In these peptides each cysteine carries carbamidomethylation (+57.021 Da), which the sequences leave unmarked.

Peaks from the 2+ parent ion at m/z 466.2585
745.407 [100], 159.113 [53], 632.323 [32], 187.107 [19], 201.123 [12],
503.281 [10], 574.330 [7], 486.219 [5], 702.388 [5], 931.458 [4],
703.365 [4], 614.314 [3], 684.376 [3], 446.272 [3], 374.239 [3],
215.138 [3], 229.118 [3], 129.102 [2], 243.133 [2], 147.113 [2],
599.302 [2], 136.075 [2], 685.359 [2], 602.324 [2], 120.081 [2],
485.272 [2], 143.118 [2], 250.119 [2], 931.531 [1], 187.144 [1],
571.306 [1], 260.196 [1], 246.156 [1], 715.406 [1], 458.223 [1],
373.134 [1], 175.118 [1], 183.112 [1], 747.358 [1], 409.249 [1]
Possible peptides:
1. SVIEENIK [0.99]
Calculated monoisotopic mass: 930.5022 Da; Matched intensity: 79%; Cleavages seen: 6 of 7; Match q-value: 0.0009; Protein's organism: Mus musculus
Peaks accounted for: y1-18 129.102; y1 147.113; a2 159.113; b2 187.107; internal IE-28 215.138; internal IE 243.133; y2 260.196; internal EEN 373.134; y3 374.239; y4-18 485.272; internal IEEN 486.219; y4 503.281; y5-18 614.314; y5 632.323; y6 745.407

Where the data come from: The analysed material came from Mus musculus. Conditions of this sample: material: CD4+ effector T cells; extract: Strep-Tactin affinity purification of PD-1 complexes. Peptides were produced with trypsin as the protease. The peptides were measured on Orbitrap Fusion Lumos. Fragment m/z values are singly charged equivalents where a charge could be assigned, and as recorded otherwise.